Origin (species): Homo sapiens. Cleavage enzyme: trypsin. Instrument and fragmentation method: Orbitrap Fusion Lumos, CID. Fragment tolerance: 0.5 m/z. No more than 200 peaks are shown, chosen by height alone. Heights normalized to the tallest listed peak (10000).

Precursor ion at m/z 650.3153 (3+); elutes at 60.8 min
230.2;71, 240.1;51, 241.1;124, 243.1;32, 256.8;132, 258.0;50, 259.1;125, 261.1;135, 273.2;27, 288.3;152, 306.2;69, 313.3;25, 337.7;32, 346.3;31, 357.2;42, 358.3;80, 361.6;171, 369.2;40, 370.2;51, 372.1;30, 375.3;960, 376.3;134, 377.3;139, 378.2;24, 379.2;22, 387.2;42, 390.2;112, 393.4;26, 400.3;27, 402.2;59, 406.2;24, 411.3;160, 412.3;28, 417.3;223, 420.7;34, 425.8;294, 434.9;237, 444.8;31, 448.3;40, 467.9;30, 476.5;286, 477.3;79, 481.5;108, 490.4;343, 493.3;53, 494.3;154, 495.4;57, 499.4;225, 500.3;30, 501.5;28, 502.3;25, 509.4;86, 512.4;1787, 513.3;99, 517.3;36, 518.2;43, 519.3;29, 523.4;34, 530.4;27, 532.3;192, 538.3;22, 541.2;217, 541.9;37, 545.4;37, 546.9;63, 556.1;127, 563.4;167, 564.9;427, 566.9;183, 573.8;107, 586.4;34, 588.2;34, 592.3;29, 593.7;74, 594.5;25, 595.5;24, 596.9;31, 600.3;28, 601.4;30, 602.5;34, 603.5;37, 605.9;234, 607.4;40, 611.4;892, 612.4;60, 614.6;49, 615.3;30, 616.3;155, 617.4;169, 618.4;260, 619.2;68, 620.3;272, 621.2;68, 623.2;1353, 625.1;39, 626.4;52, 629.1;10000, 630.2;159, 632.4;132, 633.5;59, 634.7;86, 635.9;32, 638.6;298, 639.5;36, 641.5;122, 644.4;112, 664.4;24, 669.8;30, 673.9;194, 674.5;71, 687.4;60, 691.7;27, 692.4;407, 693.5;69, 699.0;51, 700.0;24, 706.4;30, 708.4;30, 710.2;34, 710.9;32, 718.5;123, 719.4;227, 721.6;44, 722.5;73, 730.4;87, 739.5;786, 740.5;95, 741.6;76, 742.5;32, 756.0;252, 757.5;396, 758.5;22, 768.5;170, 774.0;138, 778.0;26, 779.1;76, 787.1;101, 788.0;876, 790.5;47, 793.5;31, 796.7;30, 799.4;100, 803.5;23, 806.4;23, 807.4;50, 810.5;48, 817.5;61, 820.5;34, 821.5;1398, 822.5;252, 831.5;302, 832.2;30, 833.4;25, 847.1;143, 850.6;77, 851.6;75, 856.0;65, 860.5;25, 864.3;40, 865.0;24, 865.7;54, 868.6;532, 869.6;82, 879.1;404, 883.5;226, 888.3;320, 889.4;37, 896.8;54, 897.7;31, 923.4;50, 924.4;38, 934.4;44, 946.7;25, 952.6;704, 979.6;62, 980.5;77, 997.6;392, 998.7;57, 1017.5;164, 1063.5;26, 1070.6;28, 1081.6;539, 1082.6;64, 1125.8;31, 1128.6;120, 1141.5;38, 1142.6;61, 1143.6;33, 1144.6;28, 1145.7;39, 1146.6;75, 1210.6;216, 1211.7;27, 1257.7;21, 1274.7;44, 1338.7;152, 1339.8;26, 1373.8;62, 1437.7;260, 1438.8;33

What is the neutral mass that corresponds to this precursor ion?
The calculation (m/z − 1.00728) × 3 returns 1947.924 Da.

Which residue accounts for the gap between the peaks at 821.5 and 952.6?
The peaks are 131.1 apart, matching methionine (M) with residue mass 131.0.

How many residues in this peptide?
It contains 14 residues.

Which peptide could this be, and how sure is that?
[+229.1629]-M[+15.9949]VSEEMEEQVHSIR
Confidence: high

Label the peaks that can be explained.
375.3 y3 +SIR; 512.4 y4 +H; 611.4 y5 +V; 739.5 y6 +Q; 868.6 y7 +E; 434.9 y7^2; 997.6 y8 +E; 499.4 y8^2; 564.9 y9^2 +M; 629.1 y10^2 +E; 476.5 b2 +[+229.1629]-M[+15.9949]V; 692.4 b4 +SE; 821.5 b5 +E; 952.6 b6 +M; 1081.6 b7 +E; 541.2 b7^2; 1210.6 b8 +E; 605.9 b8^2; 1437.7 b10 +QV; 719.4 b10^2; 788.0 b11^2 +H; 831.5 b12^2 +S; 888.3 b13^2 +I; 425.8 y7-H2O^2; 490.4 y8-H2O^2; 879.1 b13-H2O^2; 376.3 y3 isotope; 477.3 b2 isotope; 513.3 y4 isotope; 612.4 y5 isotope; 693.5 b4 isotope; 740.5 y6 isotope; 869.6 y7 isotope; 998.7 y8 isotope; 1082.6 b7 isotope; 1211.7 b8 isotope; 1438.8 b10 isotope